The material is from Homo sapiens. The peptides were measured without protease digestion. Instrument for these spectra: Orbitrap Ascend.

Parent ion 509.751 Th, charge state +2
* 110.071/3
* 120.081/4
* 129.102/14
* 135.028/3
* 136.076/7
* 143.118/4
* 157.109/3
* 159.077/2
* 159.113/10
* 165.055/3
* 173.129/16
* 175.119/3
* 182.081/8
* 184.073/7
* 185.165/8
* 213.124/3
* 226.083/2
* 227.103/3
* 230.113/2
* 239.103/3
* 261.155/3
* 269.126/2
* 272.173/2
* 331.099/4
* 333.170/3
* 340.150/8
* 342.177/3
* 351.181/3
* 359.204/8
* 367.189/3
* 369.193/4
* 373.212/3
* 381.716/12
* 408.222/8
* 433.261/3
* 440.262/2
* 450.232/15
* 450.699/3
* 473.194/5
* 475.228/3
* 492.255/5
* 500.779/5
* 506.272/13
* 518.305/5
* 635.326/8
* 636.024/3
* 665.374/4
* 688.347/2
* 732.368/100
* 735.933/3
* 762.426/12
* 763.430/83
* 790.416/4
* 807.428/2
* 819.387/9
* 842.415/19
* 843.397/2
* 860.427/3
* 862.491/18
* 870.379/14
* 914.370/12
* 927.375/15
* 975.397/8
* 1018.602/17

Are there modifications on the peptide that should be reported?
None to report.

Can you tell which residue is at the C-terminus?
R = arginine.

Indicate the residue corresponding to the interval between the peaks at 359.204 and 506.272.
Observed difference: 147.068. Matching residue: phenylalanine (F). Residue mass: 147.068.

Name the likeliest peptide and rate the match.
ASQPEFPSR
Confidence in the match: firm, 99%
Could also be: none found

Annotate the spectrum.
- immonium F, 120.081
- y1-H2O+, 157.109
- b2+, 159.077
- y1+, 175.119
- b3-H2O+, 269.126
- y3-NH3+, 342.177
- y3+, 359.204
- y4+, 506.272
- y6+, 732.368
- y7-H2O+, 842.415
- y7-NH3+, 843.397
- y7+, 860.427

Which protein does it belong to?
Period circadian protein homolog 2 (PER2, O15055), residues 944 to 952.